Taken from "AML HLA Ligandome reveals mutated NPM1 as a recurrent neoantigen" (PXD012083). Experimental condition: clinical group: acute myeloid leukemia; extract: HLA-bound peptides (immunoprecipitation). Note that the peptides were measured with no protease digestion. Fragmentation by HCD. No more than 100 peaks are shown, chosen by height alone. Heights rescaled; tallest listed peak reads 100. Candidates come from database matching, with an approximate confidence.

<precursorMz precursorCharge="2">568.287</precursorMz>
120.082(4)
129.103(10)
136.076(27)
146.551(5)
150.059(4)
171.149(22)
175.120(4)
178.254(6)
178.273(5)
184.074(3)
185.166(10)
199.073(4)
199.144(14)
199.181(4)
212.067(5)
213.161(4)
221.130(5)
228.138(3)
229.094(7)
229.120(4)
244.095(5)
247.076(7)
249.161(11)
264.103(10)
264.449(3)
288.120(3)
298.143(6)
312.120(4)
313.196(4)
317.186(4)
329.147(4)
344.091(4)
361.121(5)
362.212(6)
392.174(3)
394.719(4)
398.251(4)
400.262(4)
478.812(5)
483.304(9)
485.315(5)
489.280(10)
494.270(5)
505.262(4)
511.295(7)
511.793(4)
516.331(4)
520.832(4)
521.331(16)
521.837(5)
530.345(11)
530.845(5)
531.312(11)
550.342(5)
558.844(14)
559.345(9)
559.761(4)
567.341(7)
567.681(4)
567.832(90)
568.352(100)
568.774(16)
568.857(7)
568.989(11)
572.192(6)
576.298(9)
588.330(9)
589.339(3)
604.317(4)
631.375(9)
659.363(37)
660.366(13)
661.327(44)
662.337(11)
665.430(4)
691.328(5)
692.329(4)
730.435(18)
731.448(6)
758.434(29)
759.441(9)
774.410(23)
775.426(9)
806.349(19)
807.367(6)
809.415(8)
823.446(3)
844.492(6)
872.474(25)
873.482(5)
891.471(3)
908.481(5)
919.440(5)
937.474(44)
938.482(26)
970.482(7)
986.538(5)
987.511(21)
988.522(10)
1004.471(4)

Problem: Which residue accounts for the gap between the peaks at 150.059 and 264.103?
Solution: Observed difference: 114.044. Matching residue: asparagine (N). Residue mass: 114.043.

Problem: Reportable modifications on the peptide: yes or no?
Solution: None.

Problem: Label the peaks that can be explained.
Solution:
* 150.059 = y1+ +M
* 264.103 = y2+ +N
* 531.312 = b4+
* 588.330 = b5+ +G
* 659.363 = b6+ +A
* 758.434 = b7+ +V
* 872.474 = b8+ +N
* 986.538 = b9+ +N
* 247.076 = y2-NH3+
* 361.121 = y3-NH3+
* 631.375 = a6+
* 120.082 = imm. F
* 660.366 = b6+ isotope
* 759.441 = b7+ isotope
* 873.482 = b8+ isotope

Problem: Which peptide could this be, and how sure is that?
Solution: NRFIGAVNNM
Confidence: 0.99

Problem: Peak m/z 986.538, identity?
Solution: The annotation at m/z 986.538 is b9+, which stands for the first 9 residues (NRFIGAVNN), charge 1+.

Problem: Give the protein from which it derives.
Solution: Mid1-interacting protein 1 (MID1IP1, Q9NPA3), residues 19 to 28.

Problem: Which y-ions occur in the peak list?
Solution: y1 and y2.